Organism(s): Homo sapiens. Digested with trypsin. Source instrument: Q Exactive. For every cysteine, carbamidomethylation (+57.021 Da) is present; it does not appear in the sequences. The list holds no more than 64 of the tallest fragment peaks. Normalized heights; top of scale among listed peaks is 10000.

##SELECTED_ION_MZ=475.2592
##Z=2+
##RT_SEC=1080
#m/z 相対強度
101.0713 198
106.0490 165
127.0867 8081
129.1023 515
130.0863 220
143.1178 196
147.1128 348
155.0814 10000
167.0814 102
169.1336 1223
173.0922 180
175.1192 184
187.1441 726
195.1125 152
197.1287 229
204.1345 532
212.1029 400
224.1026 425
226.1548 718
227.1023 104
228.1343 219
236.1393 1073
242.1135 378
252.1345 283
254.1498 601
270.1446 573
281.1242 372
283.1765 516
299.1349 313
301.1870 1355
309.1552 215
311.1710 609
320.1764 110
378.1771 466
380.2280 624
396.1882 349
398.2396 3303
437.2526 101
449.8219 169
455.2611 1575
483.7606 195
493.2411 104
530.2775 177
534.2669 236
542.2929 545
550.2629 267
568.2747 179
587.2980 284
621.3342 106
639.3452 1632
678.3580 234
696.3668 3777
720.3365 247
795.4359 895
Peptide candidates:
1. GPVGPSGPPGK (prob. 99%)
Molecular formula: C42H68N12O13
Mass error: +1.0 ppm
Share of listed intensity explained: 88%
Backbone bonds with an ion: 9 of 10
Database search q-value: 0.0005
Source protein: Collagen alpha-1(III) chain (COL3A1, P02461)
Location: 1140-1150
Taxon: Homo sapiens
Stretches of unproven order: G1-P2
Marked peaks: 147.1128 y1 | 204.1345 y2 | 301.1870 y3 | 398.2396 y4 | 455.2611 y5 | 228.1343 y5 2+ | 542.2929 y6 | 639.3452 y7 | 320.1764 y7 2+ | 696.3668 y8 | 795.4359 y9 | 155.0814 b2 | 254.1498 b3 | 311.1710 b4 | 129.1023 y1-H2O | 130.0863 y1-NH3 | 283.1765 y3-H2O | 380.2280 y4-H2O | 621.3342 y7-H2O | 678.3580 y8-H2O | 236.1393 b3-H2O | 534.2669 b7-H2O | 127.0867 a2 | 226.1548 a3 | 169.1336 int. PV-CO | 195.1125 int. PP | 197.1287 int. PV | 224.1026 int. GPS-H2O | 242.1135 int. GPS | 252.1345 int. GPP | 299.1349 int. GPSG | 309.1552 int. GPPG | 493.2411 int. PSGPPG